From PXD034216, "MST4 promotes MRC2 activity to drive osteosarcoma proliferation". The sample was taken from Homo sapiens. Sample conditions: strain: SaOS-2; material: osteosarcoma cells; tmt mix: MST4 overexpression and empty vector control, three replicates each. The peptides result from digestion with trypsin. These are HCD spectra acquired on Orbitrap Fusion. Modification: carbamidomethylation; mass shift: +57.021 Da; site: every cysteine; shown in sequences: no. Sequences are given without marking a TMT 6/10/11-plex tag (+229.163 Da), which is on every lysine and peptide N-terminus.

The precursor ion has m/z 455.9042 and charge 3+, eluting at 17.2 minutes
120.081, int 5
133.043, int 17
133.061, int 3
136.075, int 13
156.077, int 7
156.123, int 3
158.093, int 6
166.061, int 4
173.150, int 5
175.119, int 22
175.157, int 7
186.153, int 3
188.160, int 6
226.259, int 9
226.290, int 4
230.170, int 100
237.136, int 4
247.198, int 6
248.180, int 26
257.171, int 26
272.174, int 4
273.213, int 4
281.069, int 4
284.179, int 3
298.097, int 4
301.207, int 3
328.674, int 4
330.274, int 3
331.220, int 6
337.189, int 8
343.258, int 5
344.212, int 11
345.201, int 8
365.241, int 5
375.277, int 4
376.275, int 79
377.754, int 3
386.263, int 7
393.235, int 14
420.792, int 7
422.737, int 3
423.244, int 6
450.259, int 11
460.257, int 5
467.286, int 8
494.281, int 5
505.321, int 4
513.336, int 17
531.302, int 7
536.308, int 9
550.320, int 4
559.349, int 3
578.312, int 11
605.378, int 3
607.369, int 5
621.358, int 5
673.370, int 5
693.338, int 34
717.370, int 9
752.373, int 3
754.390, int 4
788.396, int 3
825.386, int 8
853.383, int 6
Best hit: YGQN(deam)CHK (firm, 99%)
Modifications: deamidation on N4
Formula: C53[13C]8H94N14[15N]2O17S
Precursor mass error: -0.4 ppm
Annotated peaks: 133.043 -> imm(C(cam)); 136.075 -> imm(Y); 230.170 -> cleaved tag; 257.171 -> y2++; 328.674 -> y3-NH3++; 337.189 -> y3++; 365.241 -> a1; 376.275 -> y1; 393.235 -> b1; 450.259 -> b2; 513.336 -> y2; 550.320 -> a3; 578.312 -> b3; 673.370 -> y3; 693.338 -> b4; 788.396 -> y4; 853.383 -> b5